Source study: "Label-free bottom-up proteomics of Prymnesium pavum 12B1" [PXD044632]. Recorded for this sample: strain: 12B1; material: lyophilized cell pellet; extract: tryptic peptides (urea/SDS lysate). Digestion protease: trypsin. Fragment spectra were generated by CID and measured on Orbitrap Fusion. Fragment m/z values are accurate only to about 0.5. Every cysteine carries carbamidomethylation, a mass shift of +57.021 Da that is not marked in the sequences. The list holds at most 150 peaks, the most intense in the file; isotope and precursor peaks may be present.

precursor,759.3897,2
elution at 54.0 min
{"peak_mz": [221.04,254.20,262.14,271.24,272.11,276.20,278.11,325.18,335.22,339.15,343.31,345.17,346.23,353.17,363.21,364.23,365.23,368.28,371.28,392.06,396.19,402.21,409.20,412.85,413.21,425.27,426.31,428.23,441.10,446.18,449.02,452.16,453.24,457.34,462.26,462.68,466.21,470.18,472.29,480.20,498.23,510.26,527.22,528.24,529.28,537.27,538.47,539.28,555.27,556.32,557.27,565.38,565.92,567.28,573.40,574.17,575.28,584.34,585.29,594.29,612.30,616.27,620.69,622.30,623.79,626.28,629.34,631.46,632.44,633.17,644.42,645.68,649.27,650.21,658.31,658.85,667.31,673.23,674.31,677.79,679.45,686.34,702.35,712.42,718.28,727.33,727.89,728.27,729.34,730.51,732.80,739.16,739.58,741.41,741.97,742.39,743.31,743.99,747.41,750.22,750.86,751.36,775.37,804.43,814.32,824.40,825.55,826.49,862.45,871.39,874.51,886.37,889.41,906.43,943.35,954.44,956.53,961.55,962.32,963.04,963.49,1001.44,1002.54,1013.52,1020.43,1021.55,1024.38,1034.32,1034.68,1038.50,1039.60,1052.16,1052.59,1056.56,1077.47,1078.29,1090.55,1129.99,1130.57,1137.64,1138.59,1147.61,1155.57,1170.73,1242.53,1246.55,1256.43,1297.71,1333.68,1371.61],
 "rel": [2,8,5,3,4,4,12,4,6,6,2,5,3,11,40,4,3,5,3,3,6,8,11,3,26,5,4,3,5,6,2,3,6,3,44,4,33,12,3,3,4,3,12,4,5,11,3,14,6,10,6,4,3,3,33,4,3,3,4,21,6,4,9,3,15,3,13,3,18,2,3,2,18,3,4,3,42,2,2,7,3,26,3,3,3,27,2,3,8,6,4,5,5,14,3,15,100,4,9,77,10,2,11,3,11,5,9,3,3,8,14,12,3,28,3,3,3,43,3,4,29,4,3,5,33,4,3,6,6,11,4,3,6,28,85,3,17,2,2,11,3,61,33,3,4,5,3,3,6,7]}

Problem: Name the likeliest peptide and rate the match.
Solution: ALSVGESNQGIVSEK
Conf.: 99%

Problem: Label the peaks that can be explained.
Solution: b3-H2O 254.20, b3 272.11, y2 276.20, a4 343.31, y3-H2O 345.17, b4-H2O 353.17, y3 363.21, y3 iso1 364.23, b4 371.28, b5 428.23, y4 462.26, a6 529.28, b6-H2O 539.28, y12++ 623.79, y6 632.44, b7 644.42, y13++ 667.31, b8-NH3 741.41, y7-H2O 742.39, p-H2O++ 750.22, y8 874.51, b9 886.37, y9 961.55, b11-H2O 1038.50, b11 1056.56, y10 1090.55, y11-NH3 1130.57, b12-H2O 1137.64, y11 1147.61, b12 1155.57, y13 1333.68, b14 1371.61